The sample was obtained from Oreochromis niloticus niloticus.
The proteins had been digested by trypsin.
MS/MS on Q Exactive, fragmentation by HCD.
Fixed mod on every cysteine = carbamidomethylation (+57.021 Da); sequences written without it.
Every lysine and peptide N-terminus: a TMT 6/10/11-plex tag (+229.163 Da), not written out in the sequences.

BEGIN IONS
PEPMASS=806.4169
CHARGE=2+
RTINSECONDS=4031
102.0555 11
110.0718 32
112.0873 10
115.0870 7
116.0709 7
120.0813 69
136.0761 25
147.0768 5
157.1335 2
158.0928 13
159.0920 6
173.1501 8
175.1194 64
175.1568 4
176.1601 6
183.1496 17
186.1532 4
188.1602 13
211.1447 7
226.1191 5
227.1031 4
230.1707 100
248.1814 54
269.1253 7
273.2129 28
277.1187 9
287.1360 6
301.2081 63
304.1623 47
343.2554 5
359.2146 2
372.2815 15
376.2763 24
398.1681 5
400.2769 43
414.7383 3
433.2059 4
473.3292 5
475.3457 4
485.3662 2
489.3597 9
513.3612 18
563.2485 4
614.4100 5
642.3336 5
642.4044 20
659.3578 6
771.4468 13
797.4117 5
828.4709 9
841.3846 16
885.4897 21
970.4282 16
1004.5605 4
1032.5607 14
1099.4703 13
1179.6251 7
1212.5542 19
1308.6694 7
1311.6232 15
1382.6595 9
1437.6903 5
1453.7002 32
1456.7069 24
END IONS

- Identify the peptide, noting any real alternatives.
  AVLEEGGFFEER
Probability: 0.99
Not ruled out: n/a

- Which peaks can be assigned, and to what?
  y1 175.1194
y2 304.1623
y3 433.2059
y7 841.3846
y8 970.4282
y9 1099.4703
y10 1212.5542
y11 1311.6232
b1 301.2081
b2 400.2769
b3 513.3612
b4 642.4044
b5 771.4468
b6 828.4709
b7 885.4897
b8 1032.5607
b9 1179.6251
b10 1308.6694
y1-NH3 158.0928
y2-NH3 287.1360
y4-NH3 563.2485
a1 273.2129
a2 372.2815
a3 485.3662
a4 614.4100
a8 1004.5605
precursor-H2O++ 797.4117
internal FE 277.1187
imm E 102.0555
imm R-NH3 112.0873
imm F 120.0813
tag ion 230.1707

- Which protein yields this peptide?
  PDZ and LIM domain protein 7 (PDLIM7, A0A669DB89), residues 291 to 302.

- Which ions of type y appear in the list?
  y1, y2, y3, y7, y8, y9, y10 and y11.